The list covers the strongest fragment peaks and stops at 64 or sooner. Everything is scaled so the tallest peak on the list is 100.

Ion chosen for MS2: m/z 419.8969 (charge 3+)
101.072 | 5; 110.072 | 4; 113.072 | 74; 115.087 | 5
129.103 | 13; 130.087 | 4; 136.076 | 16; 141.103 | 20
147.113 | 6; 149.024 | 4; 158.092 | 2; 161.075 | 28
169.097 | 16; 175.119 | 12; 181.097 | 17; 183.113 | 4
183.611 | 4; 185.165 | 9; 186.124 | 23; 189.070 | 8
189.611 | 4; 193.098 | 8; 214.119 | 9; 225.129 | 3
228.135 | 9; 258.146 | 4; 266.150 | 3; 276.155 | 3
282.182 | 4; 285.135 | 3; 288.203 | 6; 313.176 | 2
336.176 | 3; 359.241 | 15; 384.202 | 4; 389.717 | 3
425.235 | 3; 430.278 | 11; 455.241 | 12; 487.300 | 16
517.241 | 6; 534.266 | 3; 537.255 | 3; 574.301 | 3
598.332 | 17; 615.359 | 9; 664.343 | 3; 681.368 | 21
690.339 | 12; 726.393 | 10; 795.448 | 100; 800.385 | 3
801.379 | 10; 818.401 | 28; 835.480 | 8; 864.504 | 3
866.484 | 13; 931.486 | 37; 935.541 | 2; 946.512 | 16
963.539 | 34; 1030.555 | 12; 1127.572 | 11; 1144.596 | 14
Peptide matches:
  INVIQEREEK (confidence 0.99)
Elemental formula: C53H92N16O19; Share of listed intensity explained: 23%; Source protein: 40S ribosomal protein S4 (Tb11.02.1085, Q386F2)
Ion assignments: 101.072 -> Q immonium | 129.103 -> y1-H2O | 130.087 -> y1-NH3 | 147.113 -> y1 | 228.135 -> b2 | 258.146 -> y2-H2O | 276.155 -> y2 | 690.339 -> y5 | 800.385 -> y6-H2O | 801.379 -> y6-NH3 | 818.401 -> y6 | 835.480 -> b7-H2O | 931.486 -> y7 | 1030.555 -> y8 | 1127.572 -> y9-NH3 | 1144.596 -> y9

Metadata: The origin of the sample is Trypanosoma brucei. Sample details: material: cells; time: bloodstream form. The sample was digested using trypsin. Instrument for these spectra: Q Exactive. Charge deconvolution was applied to those fragments whose charge was readable.